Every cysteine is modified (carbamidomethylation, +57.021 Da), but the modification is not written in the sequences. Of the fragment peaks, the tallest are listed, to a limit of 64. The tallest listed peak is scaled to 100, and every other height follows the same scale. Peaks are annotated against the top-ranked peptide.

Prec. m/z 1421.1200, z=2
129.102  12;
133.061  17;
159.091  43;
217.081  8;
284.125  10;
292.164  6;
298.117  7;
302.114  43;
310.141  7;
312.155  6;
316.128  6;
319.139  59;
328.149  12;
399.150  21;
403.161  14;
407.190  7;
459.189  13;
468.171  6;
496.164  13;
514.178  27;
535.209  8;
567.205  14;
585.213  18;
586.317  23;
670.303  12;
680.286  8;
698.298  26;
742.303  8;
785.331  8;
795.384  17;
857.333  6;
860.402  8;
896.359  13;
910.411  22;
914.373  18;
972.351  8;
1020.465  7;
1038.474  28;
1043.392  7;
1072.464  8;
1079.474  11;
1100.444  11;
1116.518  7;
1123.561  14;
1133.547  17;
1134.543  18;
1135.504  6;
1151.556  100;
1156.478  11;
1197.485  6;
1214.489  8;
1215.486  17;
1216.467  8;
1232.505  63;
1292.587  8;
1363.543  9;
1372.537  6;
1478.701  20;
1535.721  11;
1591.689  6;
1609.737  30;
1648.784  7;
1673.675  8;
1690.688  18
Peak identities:
| m/z | ion |
|---|---|
| 133.061 | y1 |
| 159.091 | imm W |
| 217.081 | int(SE) |
| 284.125 | int(PGE) |
| 292.164 | b2 |
| 298.117 | int(EW-H2O) |
| 302.114 | y2-NH3 |
| 310.141 | int(PTE-H2O) |
| 316.128 | int(EW) |
| 319.139 | y2 |
| 328.149 | int(PTE) |
| 399.150 | int(PGED) |
| 403.161 | int(SEW) |
| 407.190 | b3 |
| 459.189 | int(PTEM) |
| 514.178 | int(PGEDD) |
| 535.209 | y4 |
| 585.213 | int(PGEDDA) |
| 795.384 | b7 |
| 910.411 | b8 |
| 1020.465 | b9-H2O |
| 1038.474 | b9 |
| 1123.561 | a10 |
| 1133.547 | b10-H2O |
| 1134.543 | b10-H2O isotope |
| 1151.556 | b10 |
| 1214.489 | y11-H2O |
| 1215.486 | y11-NH3 |
| 1232.505 | y11 |
| 1363.543 | y12 |
| 1478.701 | b13 |
| 1609.737 | b14 |
| 1690.688 | y15 |
Candidate: YKDSTSLDQLPTEMPGEDDALSEWN, 0.90
Mods: none
Theoretical neutral mass: 2840.2334 Da
Precursor error: -2.8 ppm
Source protein: Sperm acrosome membrane-associated protein 1 (SPACA1, Q9HBV2)
Protein positions: 269-293
Residues whose order the peaks leave open: Y1-K2, S4-L7, P11-E13, P15-L21, S22-E23
Probably co-isolated: ILASSCCSSNILGSVNVCGFEPDQVK/2 at m/z 1421.17, with y5 586.317, y9 1079.474, y11 1292.587, y14 1535.721

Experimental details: Sample source (organism): Homo sapiens. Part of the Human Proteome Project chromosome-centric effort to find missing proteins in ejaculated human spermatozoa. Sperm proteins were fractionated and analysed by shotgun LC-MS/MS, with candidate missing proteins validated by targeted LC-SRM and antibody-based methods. Experimental condition: material: ejaculated spermatozoa. The peptide ions were fragmented by HCD.